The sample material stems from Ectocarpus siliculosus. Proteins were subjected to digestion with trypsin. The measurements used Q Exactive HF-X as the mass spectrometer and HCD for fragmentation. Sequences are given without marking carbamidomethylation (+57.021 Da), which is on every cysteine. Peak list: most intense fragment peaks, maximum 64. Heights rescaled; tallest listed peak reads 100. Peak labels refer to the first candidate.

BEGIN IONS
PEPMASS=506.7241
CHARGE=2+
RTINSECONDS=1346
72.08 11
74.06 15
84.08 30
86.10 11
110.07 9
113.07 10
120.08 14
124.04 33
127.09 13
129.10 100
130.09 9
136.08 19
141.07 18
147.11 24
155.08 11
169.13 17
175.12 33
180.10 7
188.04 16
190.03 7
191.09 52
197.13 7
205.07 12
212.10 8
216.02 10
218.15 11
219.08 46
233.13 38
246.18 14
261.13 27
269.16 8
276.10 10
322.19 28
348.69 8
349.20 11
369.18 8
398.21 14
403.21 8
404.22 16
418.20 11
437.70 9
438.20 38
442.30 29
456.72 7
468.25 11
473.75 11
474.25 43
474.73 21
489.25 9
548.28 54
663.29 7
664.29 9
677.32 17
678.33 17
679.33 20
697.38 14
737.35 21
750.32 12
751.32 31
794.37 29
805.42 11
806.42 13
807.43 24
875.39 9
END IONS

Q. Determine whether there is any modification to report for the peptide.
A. Yep: oxidation on M1.

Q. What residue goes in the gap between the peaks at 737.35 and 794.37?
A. Measured gap 57.02 versus residue mass 57.02: a match to glycine (G).

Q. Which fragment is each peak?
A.
m/z 147.11: y1
m/z 218.15: y2
m/z 468.25: y4
m/z 737.35: y7
m/z 369.18: y7²⁺
m/z 794.37: y8
m/z 219.08: b2
m/z 276.10: b3
m/z 129.10: y1-H2O
m/z 130.09: y1-NH3
m/z 155.08: b2-CH4SO
m/z 212.10: b3-CH4SO
m/z 191.09: a2
m/z 84.08: immonium K-NH3
m/z 136.08: immonium Y

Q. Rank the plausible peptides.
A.
#1 M[Oxidation]AGPGDSYAK, 99%

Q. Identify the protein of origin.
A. MscS Mechanosensitive ion channel (Esi_0012_0102, D8LDI5), residues 212 to 221.